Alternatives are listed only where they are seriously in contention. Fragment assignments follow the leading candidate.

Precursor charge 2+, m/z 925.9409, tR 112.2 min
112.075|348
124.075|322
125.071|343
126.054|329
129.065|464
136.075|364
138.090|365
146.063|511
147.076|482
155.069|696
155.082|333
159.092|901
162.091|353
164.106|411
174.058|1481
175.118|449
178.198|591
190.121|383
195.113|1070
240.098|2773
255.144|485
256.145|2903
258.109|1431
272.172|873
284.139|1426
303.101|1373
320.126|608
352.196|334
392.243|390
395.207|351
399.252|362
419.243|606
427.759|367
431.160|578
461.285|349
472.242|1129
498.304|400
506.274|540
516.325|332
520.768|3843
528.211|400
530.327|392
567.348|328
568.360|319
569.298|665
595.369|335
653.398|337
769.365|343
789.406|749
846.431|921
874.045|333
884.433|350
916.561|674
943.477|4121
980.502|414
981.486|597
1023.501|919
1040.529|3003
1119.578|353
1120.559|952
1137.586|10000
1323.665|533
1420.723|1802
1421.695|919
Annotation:
1137.586  y10
943.477  y8
520.768  y9++
1040.529  y9
256.145  internal PW-CO
240.098  internal EQ-H2O
1420.723  y12
174.058  b1
258.109  internal EQ
284.139  internal PW
303.101  b2
472.242  y8++
195.113  internal PP
1120.559  y10-NH3
846.431  y7
1023.501  y9-NH3
159.092  imm. W
272.172  y2
789.406  y6
569.298  y10++
419.243  y3
431.160  b3
506.274  y4
1323.665  y11
146.063  a1
255.144  y2-NH3
175.118  y1
528.211  b4
1119.578  y10-H2O
155.082  internal PG
Best candidate: (+42.01)-MEQPWPPPGPWSFPR
Chance of being right: 99%
Runners-up: none in contention
Mods: acetylation on the N-terminus; Theoretical neutral mass: 1849.8610 Da; Error: +3.4 ppm; Cleavages seen: 13 of 14; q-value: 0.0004; Source protein: Hsp90 co-chaperone Cdc37-like 1 (Cdc37l1, Q9CZP7); Location: 1-15; Protein's organism: Mus musculus; Measured neutral mass: 1849.867 Da; Order not shown by the fragments: P10-W11

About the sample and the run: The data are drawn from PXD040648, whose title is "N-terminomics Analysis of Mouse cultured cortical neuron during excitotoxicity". Sample: Mus musculus. Conditions of this sample: strain: C57BL/6; material: primary cortical neurons (embryonic, 7 days in vitro); medium: neurobasal medium with B27; extract: N-terminal peptide enrichment (TAILS); fraction: fraction 1. The digestion used trypsin. MS2 spectra: HCD, acquired on LTQ Orbitrap.